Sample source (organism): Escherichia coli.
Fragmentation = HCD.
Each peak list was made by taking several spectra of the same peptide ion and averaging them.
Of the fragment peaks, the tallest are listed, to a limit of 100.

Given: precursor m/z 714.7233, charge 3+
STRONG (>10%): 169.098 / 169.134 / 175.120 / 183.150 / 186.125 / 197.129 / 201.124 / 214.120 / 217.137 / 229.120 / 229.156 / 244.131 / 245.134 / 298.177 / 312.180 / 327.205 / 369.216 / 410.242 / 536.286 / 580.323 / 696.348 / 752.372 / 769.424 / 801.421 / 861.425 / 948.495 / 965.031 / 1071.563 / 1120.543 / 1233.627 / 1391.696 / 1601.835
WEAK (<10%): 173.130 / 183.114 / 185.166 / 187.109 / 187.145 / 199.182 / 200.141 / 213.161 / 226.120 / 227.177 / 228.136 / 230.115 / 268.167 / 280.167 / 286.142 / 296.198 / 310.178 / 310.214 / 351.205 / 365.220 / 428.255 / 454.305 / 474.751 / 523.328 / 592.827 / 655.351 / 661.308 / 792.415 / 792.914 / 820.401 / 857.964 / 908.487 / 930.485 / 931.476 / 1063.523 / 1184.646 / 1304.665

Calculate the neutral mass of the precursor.
The expression (m/z − 1.00728) × 3 evaluates to 2141.148 Da.

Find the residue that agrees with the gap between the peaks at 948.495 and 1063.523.
The separation is 115.028, consistent with aspartate (D) at residue mass 115.027.

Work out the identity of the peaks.
310.178 y2
580.323 y4
752.372 y6
948.495 y8
474.751 y8(2+)
1063.523 y9
1120.543 y10
1233.627 y11
1304.665 y12
1391.696 y13
696.348 y13(2+)
1601.835 y15
801.421 y15(2+)
857.964 y16(2+)
908.487 y17(2+)
965.031 y18(2+)
214.120 b2
327.205 b3
428.255 b4
930.485 y8-H2O
931.476 y8-NH3
792.415 y15-H2O(2+)
792.914 y15-NH3(2+)
410.242 b4-H2O
523.328 b5-H2O
186.125 a2
169.134 int. PV-CO
173.130 int. LS-CO
183.114 int. LS-H2O
185.166 int. VL-CO
197.129 int. PV
201.124 int. LS
213.161 int. VL
280.167 int. PLS-H2O
286.142 int. LGD
298.177 int. PLS
369.216 int. PLSA

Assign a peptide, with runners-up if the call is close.
* NVLTIPLSALGDPVGDNRYK, 0.99

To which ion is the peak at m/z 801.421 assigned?
The peak at m/z 801.421 is assigned to y15(2+), which represents the last 15 residues (PLSALGDPVGDNRYK), charge 2+.

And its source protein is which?
Macrolide export protein MacA (macA, P75830), residues 305 to 324.

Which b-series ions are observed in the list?
b2, b3 and b4.

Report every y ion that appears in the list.
y2, y4, y6, y8, y9, y10, y11, y12, y13, y15, y16, y17 and y18.